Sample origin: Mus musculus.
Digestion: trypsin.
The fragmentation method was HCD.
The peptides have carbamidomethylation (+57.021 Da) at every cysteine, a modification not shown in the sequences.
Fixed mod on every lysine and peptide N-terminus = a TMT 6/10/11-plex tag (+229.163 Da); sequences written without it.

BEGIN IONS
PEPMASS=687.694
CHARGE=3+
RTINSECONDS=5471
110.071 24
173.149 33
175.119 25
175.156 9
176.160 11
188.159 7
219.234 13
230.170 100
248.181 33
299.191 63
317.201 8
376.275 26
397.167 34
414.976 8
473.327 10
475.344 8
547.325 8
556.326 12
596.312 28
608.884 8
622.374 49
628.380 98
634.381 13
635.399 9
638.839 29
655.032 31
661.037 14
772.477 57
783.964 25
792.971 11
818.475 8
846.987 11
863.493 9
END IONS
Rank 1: S(+79.97)PAEAKS(+79.97)PAEVK (prob. 90%)
Mods: phosphorylation on S1 and phosphorylation on S7
Molecular formula: C76[13C]12H150N17[15N]3O31P2
Intensity explained: 38%
Bond coverage: 4 of 11
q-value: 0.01
From protein: Neurofilament heavy polypeptide (Nefh, P19246)
Order not shown by the fragments: P2-S7, P8-E10
Peaks accounted for: {"230.170": "cleaved tag", "772.477": "y5", "397.167": "b1", "655.032": "p-H3PO4³⁺", "596.312": "b7-H3PO4²⁺", "376.275": "y1", "783.964": "y11-H3PO4²⁺", "635.399": "y8-H3PO4²⁺", "475.344": "y2"}